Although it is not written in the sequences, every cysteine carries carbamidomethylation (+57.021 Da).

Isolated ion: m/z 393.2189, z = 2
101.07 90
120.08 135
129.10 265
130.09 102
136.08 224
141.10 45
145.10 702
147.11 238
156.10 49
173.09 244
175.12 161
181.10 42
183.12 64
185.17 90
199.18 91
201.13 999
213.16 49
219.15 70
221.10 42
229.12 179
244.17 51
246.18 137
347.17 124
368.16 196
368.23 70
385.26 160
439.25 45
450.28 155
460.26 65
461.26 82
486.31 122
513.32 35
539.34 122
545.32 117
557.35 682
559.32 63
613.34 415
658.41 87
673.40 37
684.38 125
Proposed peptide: TAYGFVK (0.98)
Modified residues: none; Matched intensity: 43%; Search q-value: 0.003; Measured neutral mass: 784.423 Da
Interpreted peaks: 120.08 = immonium F | 129.10 = y1-18 | 130.09 = y1-17 | 136.08 = immonium Y | 145.10 = a2 | 147.11 = y1 | 173.09 = b2 | 246.18 = y2 | 368.16 = internal YGF | 450.28 = y4 | 613.34 = y5 | 684.38 = y6

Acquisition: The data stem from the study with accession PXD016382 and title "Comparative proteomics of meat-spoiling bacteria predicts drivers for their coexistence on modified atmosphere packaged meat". The protease used was trypsin. Mass spectrometer Q Exactive HF-X, fragmentation HCD.